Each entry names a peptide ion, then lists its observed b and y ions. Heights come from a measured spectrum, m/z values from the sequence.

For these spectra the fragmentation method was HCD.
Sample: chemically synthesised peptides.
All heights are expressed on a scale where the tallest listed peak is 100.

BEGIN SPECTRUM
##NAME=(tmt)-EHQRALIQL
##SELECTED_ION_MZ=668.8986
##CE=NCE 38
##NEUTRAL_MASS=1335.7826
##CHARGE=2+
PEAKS
132.1019  9 y1
260.1605  27 y2
359.2128  70 b1
373.2445  5 y3
390.7193  52 b4++
426.2379  43 b5++
482.7799  100 b6++
489.7958  2 y8++
496.2717  39 b2
539.3220  70 b7++
603.3513  75 b8++
624.3303  18 b3
713.4669  11 y6
780.4314  7 b4
841.5254  14 y7
851.4685  5 b5
964.5526  14 b6
978.5844  39 y8
1077.6366  11 b7
END SPECTRUM

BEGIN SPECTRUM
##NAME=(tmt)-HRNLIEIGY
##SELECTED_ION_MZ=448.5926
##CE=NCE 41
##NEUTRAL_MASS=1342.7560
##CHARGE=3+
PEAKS
182.0812  100 y1
239.1026  27 y2
262.1688  14 b2++
319.1902  58 b3++
367.2291  22 b1
375.7322  69 b4++
432.2743  47 b5++
496.7956  76 b6++
523.3303  4 b2
637.3732  9 b3
750.4572  23 b4
863.5413  14 b5
992.5839  21 b6
END SPECTRUM

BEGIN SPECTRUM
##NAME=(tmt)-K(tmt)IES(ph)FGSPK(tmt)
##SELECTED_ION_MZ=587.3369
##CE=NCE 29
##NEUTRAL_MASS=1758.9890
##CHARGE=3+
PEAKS
237.1679  8 y2++
294.2177  21 b1++
350.7597  32 b2++
376.2757  18 y1
415.2810  77 b3++
473.3285  100 y2
498.7802  13 b4++
560.3605  90 y3
572.3144  6 b5++
600.8251  24 b6++
617.3820  38 y4
644.3411  16 b7++
692.8676  8 b8++
764.4504  54 y5
931.4488  5 y6
END SPECTRUM

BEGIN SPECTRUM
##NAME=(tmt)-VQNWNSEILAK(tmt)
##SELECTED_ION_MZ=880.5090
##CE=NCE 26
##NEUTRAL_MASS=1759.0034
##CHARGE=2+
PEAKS
329.2386  97 b1
376.2757  100 y1
447.3128  81 y2
457.2972  61 b2
560.3969  67 y3
571.3401  44 b3
673.4810  46 y4
716.3933  7 y10++
757.4194  39 b4
802.5236  14 y5
889.5556  35 y6
958.4944  14 b6
1003.5985  50 y7
1087.5370  51 b7
1189.6779  29 y8
1200.6211  44 b8
1303.7208  36 y9
1313.7051  45 b9
1384.7422  47 b10
1431.7793  58 y10
END SPECTRUM

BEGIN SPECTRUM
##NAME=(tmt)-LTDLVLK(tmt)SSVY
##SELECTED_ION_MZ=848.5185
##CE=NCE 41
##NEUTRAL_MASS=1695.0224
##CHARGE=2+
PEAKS
343.2543  26 b1
444.3019  11 b2
559.3289  100 b3
621.4153  15 b7++
664.9313  9 b8++
672.4130  46 b4
708.4473  11 b9++
757.9816  2 b10++
771.4814  44 b5
812.4716  13 y5
884.5654  18 b6
925.5556  13 y6
1024.6240  4 y7
1137.7081  6 y8
1252.7350  2 y9
1353.7827  4 y10
END SPECTRUM

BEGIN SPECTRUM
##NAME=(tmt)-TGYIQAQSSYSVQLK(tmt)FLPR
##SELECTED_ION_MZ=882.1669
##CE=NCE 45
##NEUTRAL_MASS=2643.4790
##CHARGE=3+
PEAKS
175.1190  24 y1
272.1717  19 y2
331.2179  15 b1
385.2558  6 y3
388.2393  34 b2
445.2947  1 y5++
532.3242  7 y4
551.3027  100 b3
664.3867  51 b4
792.4453  45 b5
863.4824  17 b6
889.5821  5 y5
991.5410  8 b7
1002.6661  5 y6
1078.5730  3 b8
1130.7247  5 y7
1165.6051  2 b9
1229.7931  5 y8
1316.8252  6 y9
1479.8885  3 y10
1566.9205  2 y11
1653.9525  3 y12
END SPECTRUM

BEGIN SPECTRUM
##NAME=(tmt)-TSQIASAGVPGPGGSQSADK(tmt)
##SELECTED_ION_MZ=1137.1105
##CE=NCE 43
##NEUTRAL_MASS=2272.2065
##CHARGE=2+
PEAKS
331.2179  31 b1
376.2757  78 y1
418.2499  29 b2
491.3027  14 y2
546.3085  100 b3
562.3398  8 y3
649.3718  19 y4
659.3926  47 b4
730.4297  35 b5
817.4617  27 b6
888.4988  17 b7
921.4839  5 y7
945.5203  42 b8
1044.5887  5 b9
1075.5581  9 y9
1132.5796  6 y10
1229.6323  9 y11
END SPECTRUM